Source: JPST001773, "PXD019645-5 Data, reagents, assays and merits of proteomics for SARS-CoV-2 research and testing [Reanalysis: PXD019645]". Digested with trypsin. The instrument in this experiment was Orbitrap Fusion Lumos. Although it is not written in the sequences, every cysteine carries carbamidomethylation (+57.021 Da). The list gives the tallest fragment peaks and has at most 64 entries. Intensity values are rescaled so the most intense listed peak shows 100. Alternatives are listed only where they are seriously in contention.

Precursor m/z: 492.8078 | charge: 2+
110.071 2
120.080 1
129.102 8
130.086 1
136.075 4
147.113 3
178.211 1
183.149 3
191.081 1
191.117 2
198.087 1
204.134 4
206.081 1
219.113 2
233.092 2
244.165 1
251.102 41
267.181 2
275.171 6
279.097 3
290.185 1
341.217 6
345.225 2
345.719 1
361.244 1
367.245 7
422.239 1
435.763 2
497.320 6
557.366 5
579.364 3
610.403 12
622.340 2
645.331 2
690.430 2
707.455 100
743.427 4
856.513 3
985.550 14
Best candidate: KLADPVTLK [strong, 90%]
Mods: none; Elemental formula: C45H81N11O13; Theoretical neutral mass: 983.6015 Da; Precursor mass error: -0.5 ppm; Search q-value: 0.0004; Precursor neutral mass: 983.601 Da
Fragment matches: y1-18 = 129.102, y5 = 557.366, y7 = 743.427, y8 = 856.513, y1 = 147.113, y3 = 361.244, y1-17 = 130.086